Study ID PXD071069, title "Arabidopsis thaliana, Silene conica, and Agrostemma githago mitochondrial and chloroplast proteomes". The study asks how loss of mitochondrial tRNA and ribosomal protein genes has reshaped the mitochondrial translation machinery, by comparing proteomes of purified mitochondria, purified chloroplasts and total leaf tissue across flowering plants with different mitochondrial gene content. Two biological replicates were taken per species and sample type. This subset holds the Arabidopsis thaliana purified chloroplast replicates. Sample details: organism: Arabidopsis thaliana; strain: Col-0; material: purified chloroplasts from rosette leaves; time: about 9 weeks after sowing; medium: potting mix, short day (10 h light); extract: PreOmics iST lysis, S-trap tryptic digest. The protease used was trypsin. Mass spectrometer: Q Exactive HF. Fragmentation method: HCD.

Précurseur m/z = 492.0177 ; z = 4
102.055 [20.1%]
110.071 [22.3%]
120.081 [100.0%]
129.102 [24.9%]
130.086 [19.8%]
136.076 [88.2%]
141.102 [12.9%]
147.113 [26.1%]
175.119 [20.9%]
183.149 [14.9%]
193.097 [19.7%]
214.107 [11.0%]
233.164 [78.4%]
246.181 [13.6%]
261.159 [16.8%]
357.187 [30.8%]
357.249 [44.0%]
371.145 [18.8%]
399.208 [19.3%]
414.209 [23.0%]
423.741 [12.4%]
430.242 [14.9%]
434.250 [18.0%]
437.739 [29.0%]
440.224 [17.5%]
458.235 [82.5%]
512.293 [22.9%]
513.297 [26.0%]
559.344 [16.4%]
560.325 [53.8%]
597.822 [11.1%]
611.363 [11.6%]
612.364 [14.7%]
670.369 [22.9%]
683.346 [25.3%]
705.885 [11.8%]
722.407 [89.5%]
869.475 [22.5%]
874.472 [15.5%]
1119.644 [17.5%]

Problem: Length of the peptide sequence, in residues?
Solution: Peptide length = 17 residues.

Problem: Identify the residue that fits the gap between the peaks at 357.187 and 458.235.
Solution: Peak-to-peak difference 101.048; matches threonine (T), residue mass 101.048.

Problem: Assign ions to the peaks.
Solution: [(102.055, "imm(E)"), (110.071, "imm(H)"), (129.102, "y(1)-H2O"), (130.086, "y(1)-NH3"), (136.076, "imm(Y)"), (147.113, "y(1)"), (246.181, "y(2)"), (357.187, "b(3)"), (430.242, "a(4)"), (440.224, "b(4)-H2O"), (458.235, "b(4)"), (560.325, "y(9) 2+"), (670.369, "y(11) 2+"), (683.346, "b(7)"), (705.885, "y(12) 2+"), (1119.644, "y(9)")]

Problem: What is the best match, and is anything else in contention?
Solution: RAETPAGYPC(cam)IRPIHVK (prob. 0.99)

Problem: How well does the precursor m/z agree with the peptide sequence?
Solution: We calculate m/z 492.0176, so the error is +0.1 ppm.

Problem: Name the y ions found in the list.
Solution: y1, y2, y9, y11 and y12.

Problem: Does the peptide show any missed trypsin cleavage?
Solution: 1 in total, after R1.

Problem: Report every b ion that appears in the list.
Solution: b3, b4 and b7.